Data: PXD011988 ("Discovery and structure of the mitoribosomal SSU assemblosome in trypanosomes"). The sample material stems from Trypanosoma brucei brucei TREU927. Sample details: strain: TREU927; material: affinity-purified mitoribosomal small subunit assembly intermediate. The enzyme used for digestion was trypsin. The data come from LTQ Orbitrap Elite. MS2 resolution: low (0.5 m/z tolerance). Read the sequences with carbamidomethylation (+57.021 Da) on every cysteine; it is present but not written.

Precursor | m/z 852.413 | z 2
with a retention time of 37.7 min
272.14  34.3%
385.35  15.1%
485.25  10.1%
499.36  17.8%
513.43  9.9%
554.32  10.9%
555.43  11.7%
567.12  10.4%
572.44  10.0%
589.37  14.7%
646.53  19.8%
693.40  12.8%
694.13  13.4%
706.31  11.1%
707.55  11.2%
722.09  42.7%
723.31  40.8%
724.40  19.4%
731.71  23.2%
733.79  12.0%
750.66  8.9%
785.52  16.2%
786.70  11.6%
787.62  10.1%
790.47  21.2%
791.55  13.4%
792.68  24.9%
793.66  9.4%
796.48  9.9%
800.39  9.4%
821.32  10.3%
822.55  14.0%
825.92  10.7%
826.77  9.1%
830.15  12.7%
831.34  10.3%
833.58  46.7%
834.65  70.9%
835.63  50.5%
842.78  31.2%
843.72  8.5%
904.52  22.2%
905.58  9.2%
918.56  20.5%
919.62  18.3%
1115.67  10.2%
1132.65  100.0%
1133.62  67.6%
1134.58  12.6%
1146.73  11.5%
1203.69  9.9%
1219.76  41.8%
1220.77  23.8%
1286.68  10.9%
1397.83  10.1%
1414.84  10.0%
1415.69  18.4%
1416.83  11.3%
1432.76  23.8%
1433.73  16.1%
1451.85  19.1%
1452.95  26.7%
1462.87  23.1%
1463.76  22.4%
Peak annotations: 272.14 = y_2, 385.35 = y_3, 485.25 = b_4, 499.36 = y_4, 554.32 = b_5-H2O, 555.43 = b_5-NH3, 567.12 = y_10²⁺, 572.44 = b_5, 646.53 = y_5, 790.47 = y_7, 791.55 = y_7 M+1, 800.39 = b_7, 904.52 = y_8, 905.58 = y_8 M+1, 1115.67 = y_10-NH3, 1132.65 = y_10, 1133.62 = y_10 M+1, 1219.76 = y_11, 1220.77 = y_11 M+1, 1414.84 = b_13-H2O, 1415.69 = b_13-NH3, 1416.83 = b_13-NH3 M+1, 1432.76 = b_13, 1433.73 = b_13 M+1, 1462.87 = y_13, 1463.76 = y_13 M+1
Putative peptide: IQNESPMNGSFNLPR, probability 99%
Modified residues: none; Molecular formula: C72H114N22O24S; Monoisotopic mass: 1702.8097 Da; Intensity explained: 45%; Bond coverage: 9 of 14; Protein match: GTP-binding protein, putative (Tb07.29D18.100, Q57TZ4); Location: 36-50; Protein's organism: Trypanosoma brucei; Measured neutral mass: 1702.811 Da